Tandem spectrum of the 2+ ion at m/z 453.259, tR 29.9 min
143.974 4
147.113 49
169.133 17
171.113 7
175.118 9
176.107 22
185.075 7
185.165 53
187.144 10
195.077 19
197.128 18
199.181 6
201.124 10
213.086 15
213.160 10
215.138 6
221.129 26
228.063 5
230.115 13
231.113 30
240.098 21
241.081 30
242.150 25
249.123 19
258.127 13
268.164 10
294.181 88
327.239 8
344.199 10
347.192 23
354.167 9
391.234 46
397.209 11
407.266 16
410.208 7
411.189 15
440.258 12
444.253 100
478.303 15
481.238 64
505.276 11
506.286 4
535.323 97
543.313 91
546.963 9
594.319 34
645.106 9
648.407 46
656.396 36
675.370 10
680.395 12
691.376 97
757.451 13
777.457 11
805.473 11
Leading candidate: QELGAIFK
Match confidence: very strong, 99%
Calculated mass: 904.5018 Da
Cleavages seen: 7 of 7
Measured neutral mass: 904.503 Da
Matched peaks: {"y1": 147.113, "int. LG": 171.113, "a2": 230.115, "b2-H2O": 240.098, "b2-NH3": 241.081, "int. LGA": 242.150, "y5 2+": 268.164, "y2": 294.181, "b3-NH3": 354.167, "y3": 407.266, "b4-H2O": 410.208, "b4-NH3": 411.189, "parent-H2O 2+": 444.253, "y4": 478.303, "b5-H2O": 481.238, "y5": 535.323, "b6-H2O": 594.319, "y6": 648.407, "y7": 777.457}

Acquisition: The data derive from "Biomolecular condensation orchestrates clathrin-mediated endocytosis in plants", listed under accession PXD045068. Taxon: Arabidopsis thaliana. Recorded for this sample: strain: PSB-D; material: cell suspension culture. Peptides were produced with trypsin as the protease. Instrument | Q Exactive.